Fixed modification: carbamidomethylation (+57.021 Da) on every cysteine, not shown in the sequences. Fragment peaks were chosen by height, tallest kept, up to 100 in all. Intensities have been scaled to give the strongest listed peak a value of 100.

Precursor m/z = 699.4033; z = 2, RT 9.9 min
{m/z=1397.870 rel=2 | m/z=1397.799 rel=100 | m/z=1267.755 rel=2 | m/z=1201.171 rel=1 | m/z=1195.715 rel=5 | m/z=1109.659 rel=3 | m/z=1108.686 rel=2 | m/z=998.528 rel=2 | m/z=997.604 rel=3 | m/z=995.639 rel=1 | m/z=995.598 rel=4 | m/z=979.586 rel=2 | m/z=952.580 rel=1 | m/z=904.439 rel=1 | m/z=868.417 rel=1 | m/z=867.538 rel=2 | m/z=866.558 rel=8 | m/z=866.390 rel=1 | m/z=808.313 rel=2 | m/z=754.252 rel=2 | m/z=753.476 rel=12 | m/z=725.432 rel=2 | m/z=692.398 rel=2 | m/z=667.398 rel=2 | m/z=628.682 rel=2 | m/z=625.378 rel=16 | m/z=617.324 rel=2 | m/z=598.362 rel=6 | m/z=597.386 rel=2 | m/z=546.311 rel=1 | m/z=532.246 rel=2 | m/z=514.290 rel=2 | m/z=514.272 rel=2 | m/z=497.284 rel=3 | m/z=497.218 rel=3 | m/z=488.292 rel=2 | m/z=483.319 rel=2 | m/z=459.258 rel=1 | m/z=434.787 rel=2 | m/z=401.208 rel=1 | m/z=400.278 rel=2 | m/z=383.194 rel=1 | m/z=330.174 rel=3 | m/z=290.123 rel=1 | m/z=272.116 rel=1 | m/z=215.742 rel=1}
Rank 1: MASLELKPQKPR (prob. 99%)
Chemical formula: C61H108N18O17S | Theoretical neutral mass: 1396.7861 Da | Share of listed intensity explained: 70% | Cleavages seen: 7 of 11 | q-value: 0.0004 | Residues whose order the peaks leave open: M1-A2, P8-Q9, K10-R12
Fragment ions: 1397.80: prec, 625.38: y5, 753.48: y6, 866.56: y7, 598.36: y10²⁺, 1195.72: y10, 995.60: y8, 532.25: b5, 998.53: b9, 1108.69: y9

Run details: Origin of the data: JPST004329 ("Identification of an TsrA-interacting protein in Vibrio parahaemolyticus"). Sample conditions: organism: Vibrio parahaemolyticus; strain: RIMD2210633. Proteins were proteolysed with trypsin.